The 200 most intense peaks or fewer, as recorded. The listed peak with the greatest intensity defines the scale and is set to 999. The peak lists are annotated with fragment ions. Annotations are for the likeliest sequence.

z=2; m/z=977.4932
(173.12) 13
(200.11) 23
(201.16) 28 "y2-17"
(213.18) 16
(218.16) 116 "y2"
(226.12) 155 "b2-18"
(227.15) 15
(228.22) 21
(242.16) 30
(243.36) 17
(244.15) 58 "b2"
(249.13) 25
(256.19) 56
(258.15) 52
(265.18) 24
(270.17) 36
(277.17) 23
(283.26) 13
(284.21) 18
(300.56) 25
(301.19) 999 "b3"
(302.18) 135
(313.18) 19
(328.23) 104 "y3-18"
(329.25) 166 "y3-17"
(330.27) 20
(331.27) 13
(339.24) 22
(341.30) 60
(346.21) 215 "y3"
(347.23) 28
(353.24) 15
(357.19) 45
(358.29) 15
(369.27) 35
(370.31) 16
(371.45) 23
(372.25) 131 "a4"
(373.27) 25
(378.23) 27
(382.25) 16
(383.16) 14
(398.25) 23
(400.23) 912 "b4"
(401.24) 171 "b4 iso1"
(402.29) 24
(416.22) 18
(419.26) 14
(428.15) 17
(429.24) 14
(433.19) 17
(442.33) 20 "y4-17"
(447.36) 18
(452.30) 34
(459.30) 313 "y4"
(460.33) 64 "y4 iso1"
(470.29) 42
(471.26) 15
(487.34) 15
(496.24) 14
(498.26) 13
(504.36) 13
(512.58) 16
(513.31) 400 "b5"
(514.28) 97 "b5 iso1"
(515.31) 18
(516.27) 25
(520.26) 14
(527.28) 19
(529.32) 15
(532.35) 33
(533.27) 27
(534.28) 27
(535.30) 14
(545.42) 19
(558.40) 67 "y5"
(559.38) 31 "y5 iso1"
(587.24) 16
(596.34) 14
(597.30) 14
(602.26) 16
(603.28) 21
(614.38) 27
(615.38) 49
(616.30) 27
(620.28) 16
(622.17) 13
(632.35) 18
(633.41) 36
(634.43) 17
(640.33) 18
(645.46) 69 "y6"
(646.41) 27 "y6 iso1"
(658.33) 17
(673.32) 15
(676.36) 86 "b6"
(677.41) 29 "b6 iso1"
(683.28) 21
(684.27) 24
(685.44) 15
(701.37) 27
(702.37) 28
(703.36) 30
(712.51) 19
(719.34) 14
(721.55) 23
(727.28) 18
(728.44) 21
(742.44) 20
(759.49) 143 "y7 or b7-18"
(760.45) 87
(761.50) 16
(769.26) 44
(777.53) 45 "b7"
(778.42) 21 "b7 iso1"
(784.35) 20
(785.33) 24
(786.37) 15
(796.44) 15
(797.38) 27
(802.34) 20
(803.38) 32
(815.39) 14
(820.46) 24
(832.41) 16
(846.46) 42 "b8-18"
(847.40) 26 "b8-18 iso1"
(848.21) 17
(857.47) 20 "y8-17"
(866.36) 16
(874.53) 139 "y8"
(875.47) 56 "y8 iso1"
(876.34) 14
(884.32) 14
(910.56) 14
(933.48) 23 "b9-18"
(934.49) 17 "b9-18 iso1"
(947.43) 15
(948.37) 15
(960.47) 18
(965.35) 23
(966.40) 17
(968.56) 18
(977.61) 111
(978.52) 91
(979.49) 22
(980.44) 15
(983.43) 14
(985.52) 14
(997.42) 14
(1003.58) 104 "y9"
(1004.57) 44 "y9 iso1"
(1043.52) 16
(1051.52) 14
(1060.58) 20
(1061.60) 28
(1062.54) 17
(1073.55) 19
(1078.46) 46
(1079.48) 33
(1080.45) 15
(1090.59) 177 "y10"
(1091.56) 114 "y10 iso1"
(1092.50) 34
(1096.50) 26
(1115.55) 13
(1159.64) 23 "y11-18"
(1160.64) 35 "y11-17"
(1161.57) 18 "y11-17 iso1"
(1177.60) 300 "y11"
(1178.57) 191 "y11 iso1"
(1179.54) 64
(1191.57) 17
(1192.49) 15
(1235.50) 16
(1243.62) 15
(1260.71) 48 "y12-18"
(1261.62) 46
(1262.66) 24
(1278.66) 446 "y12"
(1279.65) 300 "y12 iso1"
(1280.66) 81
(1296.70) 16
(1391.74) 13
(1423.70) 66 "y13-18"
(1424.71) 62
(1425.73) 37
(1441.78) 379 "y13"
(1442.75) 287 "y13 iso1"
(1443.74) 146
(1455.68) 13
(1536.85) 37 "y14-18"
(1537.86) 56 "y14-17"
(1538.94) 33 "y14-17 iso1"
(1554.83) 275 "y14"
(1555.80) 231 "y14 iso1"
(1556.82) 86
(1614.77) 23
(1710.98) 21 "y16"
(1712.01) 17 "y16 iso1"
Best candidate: (carb)-TVGVLYTSSEDNSVIQAK, probability 0.90
Mods: carbamylation on the N-terminus
Chemical formula: C83H136N22O32
Monoisotopic mass: 1952.9691 Da
Error: +1.4 ppm
Matched intensity: 68%
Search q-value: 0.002
Neutral mass: 1952.972 Da
Stretches of unproven order: T1-V2, D11-N12, A17-K18

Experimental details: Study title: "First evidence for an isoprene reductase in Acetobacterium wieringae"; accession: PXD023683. Conditions of this sample: organism: enrichment culture (Acetobacterium wieringae and Comamonas sp.); material: cells; medium: H2/bicarbonate minimal medium; treatment: no isoprene; time: 10 days. Enzyme: trypsin. Tandem mass spectra were obtained on Orbitrap Fusion Lumos by means of HCD fragmentation. Fragments were measured at unit resolution, so match them within 0.5 m/z.